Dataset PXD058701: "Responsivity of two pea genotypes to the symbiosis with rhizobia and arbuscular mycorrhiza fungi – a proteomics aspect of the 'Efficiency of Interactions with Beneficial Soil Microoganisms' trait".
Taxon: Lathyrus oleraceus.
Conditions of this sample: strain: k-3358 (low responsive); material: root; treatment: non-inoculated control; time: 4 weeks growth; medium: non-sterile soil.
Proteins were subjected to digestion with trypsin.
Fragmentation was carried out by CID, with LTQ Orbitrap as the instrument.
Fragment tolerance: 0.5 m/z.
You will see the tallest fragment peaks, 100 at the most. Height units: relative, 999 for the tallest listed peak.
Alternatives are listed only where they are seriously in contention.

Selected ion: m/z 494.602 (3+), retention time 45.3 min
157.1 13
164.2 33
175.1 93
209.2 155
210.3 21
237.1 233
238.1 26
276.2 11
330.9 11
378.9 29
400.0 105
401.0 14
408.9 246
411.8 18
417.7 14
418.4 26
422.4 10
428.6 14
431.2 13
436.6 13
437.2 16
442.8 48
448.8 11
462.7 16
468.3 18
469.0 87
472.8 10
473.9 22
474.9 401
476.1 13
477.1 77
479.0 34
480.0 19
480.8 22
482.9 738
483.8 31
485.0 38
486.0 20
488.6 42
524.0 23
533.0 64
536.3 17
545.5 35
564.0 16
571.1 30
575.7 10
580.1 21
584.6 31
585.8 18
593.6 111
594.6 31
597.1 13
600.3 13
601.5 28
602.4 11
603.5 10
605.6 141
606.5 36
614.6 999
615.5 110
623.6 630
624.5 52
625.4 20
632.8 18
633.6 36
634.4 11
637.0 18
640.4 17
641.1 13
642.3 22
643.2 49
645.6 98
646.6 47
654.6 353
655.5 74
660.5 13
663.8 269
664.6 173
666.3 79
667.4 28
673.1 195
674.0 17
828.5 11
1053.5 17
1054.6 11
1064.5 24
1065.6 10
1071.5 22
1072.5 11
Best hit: HVSNLDRLESRR [confident, 99%]
Modified residues: none | Molecular formula: C60H104N24O20 | Calculated monoisotopic mass: 1480.7859 Da | Backbone bonds with an ion: 6 of 11 | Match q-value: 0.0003 | Observed mass: 1480.784 Da
Ion assignments:
175.1 y1 +R
418.4 y3 +SR
408.9 y6++ +RLE
580.1 y9++ +NLD
623.6 y10++ +S
673.1 y11++ +V
237.1 b2 +HV
666.3 b6
1064.5 b9 +RLE
654.6 b11++ +SR
642.3 y5-H2O
663.8 y11-H2O++
209.2 a2
667.4 b6 isotope
1065.6 b9 isotope